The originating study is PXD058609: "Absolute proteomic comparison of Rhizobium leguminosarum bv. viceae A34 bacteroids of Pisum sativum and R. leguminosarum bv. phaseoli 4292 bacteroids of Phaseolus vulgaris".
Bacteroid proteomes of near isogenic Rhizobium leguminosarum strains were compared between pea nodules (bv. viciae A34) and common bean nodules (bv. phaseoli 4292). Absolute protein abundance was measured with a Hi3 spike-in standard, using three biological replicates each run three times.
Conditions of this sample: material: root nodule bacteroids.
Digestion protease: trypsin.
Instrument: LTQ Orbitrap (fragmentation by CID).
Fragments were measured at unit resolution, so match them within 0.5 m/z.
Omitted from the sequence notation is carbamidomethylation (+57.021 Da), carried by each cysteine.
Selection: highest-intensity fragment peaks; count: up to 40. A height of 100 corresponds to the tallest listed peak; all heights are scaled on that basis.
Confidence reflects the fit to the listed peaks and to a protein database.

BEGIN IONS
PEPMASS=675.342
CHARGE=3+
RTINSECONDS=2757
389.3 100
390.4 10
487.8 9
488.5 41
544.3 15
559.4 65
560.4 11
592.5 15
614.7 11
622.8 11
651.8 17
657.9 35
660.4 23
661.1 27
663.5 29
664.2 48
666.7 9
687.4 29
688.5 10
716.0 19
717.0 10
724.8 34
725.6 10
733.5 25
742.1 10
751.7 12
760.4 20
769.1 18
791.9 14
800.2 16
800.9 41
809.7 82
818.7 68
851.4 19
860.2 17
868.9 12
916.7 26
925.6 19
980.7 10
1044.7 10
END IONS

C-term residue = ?
Arginine, R.

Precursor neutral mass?
The calculation (m/z − 1.00728) × 3 returns 2023.004 Da.

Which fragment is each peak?
389.3 (y3) | 488.5 (y4) | 559.4 (y5) | 687.4 (y6) | 1044.7 (y9) | 622.8 (y11 2+) | 592.5 (b5) | 851.4 (b8) | 980.7 (b9) | 733.5 (b13 2+) | 769.1 (b14 2+) | 818.7 (b15 2+) | 868.9 (b16 2+) | 925.6 (b17 2+) | 660.4 (b12-H2O 2+) | 809.7 (b15-H2O 2+) | 916.7 (b17-H2O 2+) | 390.4 (y3 13C) | 560.4 (y5 13C) | 688.5 (y6 13C)

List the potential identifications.
#1 KSQTFSTAEDNQQAVTIR (firm, 99%)

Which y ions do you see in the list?
y3, y4, y5, y6, y9 and y11.

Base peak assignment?
That's y3 at m/z 389.3, in other words the last 3 residues (TIR), charge 1+.